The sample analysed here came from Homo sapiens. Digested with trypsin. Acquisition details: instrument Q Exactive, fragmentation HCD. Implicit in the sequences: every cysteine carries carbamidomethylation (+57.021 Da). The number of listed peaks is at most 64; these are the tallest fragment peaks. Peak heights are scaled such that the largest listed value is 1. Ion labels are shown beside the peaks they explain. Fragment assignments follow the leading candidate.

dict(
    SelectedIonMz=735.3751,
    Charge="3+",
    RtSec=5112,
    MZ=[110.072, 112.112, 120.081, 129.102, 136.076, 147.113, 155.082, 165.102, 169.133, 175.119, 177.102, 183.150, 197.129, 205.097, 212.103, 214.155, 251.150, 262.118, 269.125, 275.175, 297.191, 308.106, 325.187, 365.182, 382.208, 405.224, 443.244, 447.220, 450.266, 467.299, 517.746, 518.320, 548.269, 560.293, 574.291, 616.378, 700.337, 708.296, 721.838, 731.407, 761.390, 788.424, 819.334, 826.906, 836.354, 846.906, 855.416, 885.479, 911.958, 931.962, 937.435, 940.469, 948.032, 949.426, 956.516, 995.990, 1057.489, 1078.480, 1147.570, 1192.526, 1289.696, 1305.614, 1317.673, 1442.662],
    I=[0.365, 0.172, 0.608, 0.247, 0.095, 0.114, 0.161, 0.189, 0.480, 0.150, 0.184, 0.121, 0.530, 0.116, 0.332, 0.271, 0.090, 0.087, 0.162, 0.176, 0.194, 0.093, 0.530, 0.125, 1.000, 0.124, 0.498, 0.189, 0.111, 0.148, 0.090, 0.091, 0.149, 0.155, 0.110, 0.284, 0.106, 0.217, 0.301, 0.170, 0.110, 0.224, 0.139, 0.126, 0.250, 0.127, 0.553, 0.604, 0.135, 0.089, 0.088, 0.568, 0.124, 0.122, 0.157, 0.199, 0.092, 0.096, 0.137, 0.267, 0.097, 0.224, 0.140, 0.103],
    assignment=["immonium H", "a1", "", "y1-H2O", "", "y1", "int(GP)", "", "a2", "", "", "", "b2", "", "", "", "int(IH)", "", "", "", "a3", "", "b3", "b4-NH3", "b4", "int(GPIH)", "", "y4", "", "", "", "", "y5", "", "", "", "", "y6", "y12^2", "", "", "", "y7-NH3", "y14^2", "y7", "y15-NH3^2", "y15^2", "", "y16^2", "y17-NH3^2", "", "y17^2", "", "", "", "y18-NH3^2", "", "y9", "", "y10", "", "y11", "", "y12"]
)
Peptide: [Delta:H(2)C(2)]-LGQGIGPIHLNEIQCTGNEK, probability 90%
Modified residues: an acetaldehyde adduct on the N-terminus | Precursor mass error: -0.9 ppm | Share of listed intensity explained: 56% | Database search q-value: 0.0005 | Protein match: Lysyl oxidase homolog 2 (LOXL2, Q9Y4K0) | Residues: 381-400 | Taxon: Homo sapiens | Observed mass: 2203.103 Da | Stretches of unproven order: L1-G2, P7-I8, E12-I13, G17-E19